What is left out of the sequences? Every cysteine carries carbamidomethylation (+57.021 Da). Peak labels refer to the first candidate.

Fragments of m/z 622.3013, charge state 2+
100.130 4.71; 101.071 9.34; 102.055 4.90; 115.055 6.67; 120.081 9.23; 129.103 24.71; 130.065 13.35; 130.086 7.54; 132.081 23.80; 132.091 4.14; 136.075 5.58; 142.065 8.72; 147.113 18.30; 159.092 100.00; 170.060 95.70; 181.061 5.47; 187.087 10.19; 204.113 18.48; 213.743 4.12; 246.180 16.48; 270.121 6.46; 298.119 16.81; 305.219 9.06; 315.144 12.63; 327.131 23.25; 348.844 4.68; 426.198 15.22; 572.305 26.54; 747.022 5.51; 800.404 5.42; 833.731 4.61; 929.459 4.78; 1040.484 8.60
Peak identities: 101.07: imm(Q), 102.06: imm(E), 129.10: y1-H2O, 130.09: y1-NH3, 147.11: y1, 159.09: imm(W), 246.18: y2, 298.12: b2-NH3, 315.14: b2, 327.13: internal PND, 426.20: internal PNDV, 572.31: y5, 800.40: y7, 929.46: y8, 1040.48: y9-NH3
Match: WQEVEPNDVK
Conf.: 0.99
Other contenders: n/a
Mods: none
Chemical formula: C55H82N14O19
Theoretical neutral mass: 1242.5881 Da
Error: -0.0 ppm
From protein: Pseudouridine synthase (H16_A2309, Q0K9B6)
Protein's organism: Cupriavidus necator
Observed mass: 1242.588 Da

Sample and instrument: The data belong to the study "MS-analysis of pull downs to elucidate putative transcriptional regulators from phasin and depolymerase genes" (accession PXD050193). Species: Cupriavidus necator H16. The sample: strain: Re2058/pCB113 (derived from H16); material: promoter pull-down eluate from crude protein extract; medium: mineral salts medium with canola oil and urea; treatment: promoter DNA pull-down. The proteins had been digested by trypsin. The mass spectrometer was Q Exactive HF. The peak lists were processed by MaxQuant, which moves fragments of known charge to their 1+ m/z.